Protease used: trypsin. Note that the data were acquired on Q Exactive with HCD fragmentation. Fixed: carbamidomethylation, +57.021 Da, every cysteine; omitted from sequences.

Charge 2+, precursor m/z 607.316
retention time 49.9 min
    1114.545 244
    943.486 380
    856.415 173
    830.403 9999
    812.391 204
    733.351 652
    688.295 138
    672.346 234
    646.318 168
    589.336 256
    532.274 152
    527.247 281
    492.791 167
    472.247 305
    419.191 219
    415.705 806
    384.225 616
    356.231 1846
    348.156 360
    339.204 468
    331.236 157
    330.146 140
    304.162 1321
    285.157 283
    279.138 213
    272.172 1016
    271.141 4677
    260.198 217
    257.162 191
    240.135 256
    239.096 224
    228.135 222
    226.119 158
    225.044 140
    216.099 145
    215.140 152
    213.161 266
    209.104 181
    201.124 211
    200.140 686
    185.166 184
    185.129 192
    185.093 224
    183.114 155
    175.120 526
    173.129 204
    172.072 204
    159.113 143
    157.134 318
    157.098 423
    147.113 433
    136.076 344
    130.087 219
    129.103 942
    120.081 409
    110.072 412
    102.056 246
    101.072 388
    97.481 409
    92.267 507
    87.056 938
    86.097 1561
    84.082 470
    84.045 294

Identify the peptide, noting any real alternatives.
VGNLPSNIDER [near certain, 99%]

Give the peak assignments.
84.045,Imm-E-H2O
86.097,Imm-L/I
87.056,Imm-N
102.056,Imm-E
129.103,a2
157.098,b2
172.072,internal-GN
175.120,y1
185.093,internal-PS
200.140,internal-NL-CO
228.135,internal-NL
271.141,b3
285.157,internal-GNL
304.162,y2
356.231,a4
384.225,b4
415.705,y7 2+
419.191,y3
472.247,y8 2+
527.247,internal-PSNID
532.274,y4
646.318,y5
733.351,y6
812.391,y7-H2O
830.403,y7
943.486,y8
1114.545,y10

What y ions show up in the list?
y1, y2, y3, y4, y5, y6, y7, y8 and y10.